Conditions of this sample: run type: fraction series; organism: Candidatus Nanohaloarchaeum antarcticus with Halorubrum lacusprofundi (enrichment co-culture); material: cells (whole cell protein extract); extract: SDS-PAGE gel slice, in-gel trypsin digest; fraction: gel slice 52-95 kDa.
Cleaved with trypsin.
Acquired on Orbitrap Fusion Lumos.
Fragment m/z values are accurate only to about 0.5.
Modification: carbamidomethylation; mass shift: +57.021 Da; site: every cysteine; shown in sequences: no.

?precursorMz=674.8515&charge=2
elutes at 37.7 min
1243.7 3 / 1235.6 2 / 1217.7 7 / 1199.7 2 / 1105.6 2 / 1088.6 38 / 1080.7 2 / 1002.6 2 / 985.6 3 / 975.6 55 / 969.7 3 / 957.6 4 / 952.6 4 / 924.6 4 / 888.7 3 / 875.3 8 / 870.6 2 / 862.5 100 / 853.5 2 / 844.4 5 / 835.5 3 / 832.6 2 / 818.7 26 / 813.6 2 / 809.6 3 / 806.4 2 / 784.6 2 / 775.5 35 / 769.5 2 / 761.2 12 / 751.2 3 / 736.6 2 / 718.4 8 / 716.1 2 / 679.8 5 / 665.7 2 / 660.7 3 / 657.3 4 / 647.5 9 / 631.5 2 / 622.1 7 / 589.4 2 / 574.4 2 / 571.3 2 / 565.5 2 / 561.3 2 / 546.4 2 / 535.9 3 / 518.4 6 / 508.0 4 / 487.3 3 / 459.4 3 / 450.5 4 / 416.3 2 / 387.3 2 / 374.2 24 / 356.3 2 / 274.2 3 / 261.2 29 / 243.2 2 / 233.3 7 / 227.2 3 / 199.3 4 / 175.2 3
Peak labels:
mz,ion
175.2,y1 +R
274.2,y2 +V
387.3,y3 +L
518.4,y4 +M
647.5,y5 +E
718.4,y6 +A
775.5,y7 +G
862.5,y8 +S
975.6,y9 +L
1088.6,y10 +L
1217.7,y11 +E
261.2,b2 +ME
374.2,b3 +L
487.3,b4 +L
574.4,b5 +S
631.5,b6 +G
844.4,y8-H2O
957.6,y9-H2O
1199.7,y11-H2O
243.2,b2-H2O
356.3,b3-H2O
233.3,a2
459.4,a4
546.4,a5
Interpretation: MELLSGAEMLVR
Estimated probability: 0.99
Alternatives: none
Modified residues: none
Calculated monoisotopic mass: 1347.6890 Da
Precursor mass error: -0.4 ppm
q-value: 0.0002
Observed mass: 1347.688 Da
Order not fixed by the main ion series: none